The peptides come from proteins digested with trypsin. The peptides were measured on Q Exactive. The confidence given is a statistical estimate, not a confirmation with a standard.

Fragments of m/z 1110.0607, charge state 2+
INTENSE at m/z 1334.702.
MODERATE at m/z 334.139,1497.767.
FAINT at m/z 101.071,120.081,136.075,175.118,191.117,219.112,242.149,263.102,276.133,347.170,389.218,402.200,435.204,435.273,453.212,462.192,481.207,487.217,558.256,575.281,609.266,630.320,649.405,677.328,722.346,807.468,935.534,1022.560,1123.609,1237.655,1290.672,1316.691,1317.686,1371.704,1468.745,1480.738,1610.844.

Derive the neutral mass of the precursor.
2218.107 Da; that is (m/z − 1.00728) times 2.

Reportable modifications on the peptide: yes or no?
No.

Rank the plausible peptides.
FDAFQLYPNTSQSATLFLR (confidence 99%)

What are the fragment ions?
101.071 -> imm Q, 120.081 -> imm F, 136.075 -> imm Y, 175.118 -> y(1), 191.117 -> int. AF-CO, 219.112 -> int. AF, 242.149 -> int. QL, 263.102 -> b(2), 276.133 -> int. FQ, 334.139 -> b(3), 347.170 -> int. AFQ, 389.218 -> int. FQL, 435.273 -> y(3), 453.212 -> a(4), 481.207 -> b(4), 609.266 -> b(5), 649.405 -> y(5), 722.346 -> b(6), 807.468 -> y(7), 935.534 -> y(8), 1022.560 -> y(9), 1123.609 -> y(10), 1237.655 -> y(11), 1316.691 -> y(12)-H2O, 1317.686 -> y(12)-NH3, 1334.702 -> y(12), 1480.738 -> y(13)-NH3, 1497.767 -> y(13), 1610.844 -> y(14)

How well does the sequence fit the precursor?
The calculated value is m/z 1110.0602, and the resulting error is +0.4 ppm.

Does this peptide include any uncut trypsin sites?
Zero.